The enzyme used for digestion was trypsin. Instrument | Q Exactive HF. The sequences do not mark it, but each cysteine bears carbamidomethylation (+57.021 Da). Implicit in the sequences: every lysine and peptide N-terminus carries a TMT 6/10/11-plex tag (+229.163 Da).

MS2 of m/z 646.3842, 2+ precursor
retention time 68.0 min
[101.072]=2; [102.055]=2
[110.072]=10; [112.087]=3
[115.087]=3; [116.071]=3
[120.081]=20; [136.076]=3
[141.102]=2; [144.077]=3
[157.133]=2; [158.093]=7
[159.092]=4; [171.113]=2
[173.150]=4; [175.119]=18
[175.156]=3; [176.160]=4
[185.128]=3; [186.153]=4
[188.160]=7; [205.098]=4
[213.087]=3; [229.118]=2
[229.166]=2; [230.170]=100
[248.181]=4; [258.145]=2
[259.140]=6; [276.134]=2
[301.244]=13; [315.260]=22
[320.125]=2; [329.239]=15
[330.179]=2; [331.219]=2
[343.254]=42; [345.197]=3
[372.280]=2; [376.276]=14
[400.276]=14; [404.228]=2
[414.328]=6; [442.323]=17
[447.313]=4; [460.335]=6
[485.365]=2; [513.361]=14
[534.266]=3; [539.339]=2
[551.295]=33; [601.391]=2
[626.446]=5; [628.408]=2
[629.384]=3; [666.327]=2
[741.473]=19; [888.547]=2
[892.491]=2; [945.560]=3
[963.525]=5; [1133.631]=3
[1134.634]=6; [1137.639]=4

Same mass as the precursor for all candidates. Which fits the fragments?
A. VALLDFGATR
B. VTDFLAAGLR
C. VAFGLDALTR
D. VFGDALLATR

Chosen: A (VALLDFGATR).

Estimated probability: 0.99
Marked peaks: y1+ +R 175.119; y4+ +GAT 404.228; y5+ +F 551.295; y6+ +D 666.327; y8+ +LL 892.491; y9+ +A 963.525; b1+ +V 329.239; b2+ +A 400.276; b3+ +L 513.361; b4+ +L 626.446; b5+ +D 741.473; b6+ +F 888.547; b7+ +G 945.560; y1-NH3+ 158.093; y2-NH3+ 259.140; y3-NH3+ 330.179; y5-NH3+ 534.266; a1+ 301.244; a2+ 372.280; a3+ 485.365; int. FGA 276.134; int. DFG 320.125; immonium R-NH3 112.087; immonium F 120.081; cleaved tag 230.170